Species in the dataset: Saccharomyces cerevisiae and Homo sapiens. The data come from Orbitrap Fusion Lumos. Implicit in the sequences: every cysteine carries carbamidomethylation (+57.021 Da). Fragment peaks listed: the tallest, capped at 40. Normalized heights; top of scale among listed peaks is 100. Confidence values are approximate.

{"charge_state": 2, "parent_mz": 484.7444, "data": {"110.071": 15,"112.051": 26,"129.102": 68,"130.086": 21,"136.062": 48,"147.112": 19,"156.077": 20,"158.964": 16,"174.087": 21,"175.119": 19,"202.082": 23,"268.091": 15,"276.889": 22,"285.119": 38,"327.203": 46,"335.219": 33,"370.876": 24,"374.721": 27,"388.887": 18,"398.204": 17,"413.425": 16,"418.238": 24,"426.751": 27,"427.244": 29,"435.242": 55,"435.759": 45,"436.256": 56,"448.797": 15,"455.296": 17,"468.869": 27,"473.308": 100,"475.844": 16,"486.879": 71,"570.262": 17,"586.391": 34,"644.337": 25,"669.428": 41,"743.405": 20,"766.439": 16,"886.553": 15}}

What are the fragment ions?
129.102 = y1-H2O, 130.086 = y1-NH3, 147.112 = y1, 174.087 = a2, 202.082 = b2, 285.119 = b3-H3PO4, 327.203 = int PTK, 335.219 = y6-H3PO4^2, 398.204 = b4-H3PO4, 435.759 = p-H3PO4^2, 455.296 = y4-H2O, 473.308 = y4, 586.391 = y5, 669.428 = y6-H3PO4

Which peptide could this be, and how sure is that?
NST(ph)IPTKK
Match confidence: very strong

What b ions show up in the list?
b2.